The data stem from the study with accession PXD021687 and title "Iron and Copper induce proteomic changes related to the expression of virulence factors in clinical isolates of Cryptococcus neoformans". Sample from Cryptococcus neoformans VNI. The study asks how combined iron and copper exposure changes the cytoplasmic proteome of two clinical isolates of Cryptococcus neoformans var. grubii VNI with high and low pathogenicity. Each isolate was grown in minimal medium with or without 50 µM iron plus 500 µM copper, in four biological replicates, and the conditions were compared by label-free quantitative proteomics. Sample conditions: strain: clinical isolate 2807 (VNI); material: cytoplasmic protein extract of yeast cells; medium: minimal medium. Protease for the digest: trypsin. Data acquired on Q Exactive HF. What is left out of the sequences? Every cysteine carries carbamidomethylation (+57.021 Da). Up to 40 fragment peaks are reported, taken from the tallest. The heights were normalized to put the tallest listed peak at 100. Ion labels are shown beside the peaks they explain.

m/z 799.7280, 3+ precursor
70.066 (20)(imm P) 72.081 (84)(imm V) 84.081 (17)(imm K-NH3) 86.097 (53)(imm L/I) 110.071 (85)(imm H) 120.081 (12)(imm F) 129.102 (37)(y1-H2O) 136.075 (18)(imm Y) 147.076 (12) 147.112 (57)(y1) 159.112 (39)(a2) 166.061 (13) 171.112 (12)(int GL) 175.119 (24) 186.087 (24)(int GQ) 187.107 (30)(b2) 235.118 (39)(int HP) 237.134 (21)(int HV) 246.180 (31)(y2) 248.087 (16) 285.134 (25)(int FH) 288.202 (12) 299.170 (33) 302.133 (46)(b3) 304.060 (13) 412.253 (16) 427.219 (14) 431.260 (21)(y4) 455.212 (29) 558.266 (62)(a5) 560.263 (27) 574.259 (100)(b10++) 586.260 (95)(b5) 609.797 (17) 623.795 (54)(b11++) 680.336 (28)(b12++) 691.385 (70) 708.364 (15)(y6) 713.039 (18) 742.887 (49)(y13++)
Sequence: SVDFHPTEPHVICGLYNGQVK
Confidence: 99%
PTMs: only the fixed ones
Matched intensity: 77%
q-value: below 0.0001
Protein: Coatomer subunit beta' (CNAG_04074, J9VLV1)
Residues: 20-40
Precursor neutral mass: 2396.162 Da
Order not fixed by the main ion series: S1-V2, F4-H5, P6-E8, P9-H10, C13-L15, Y16-N17, G18-Q19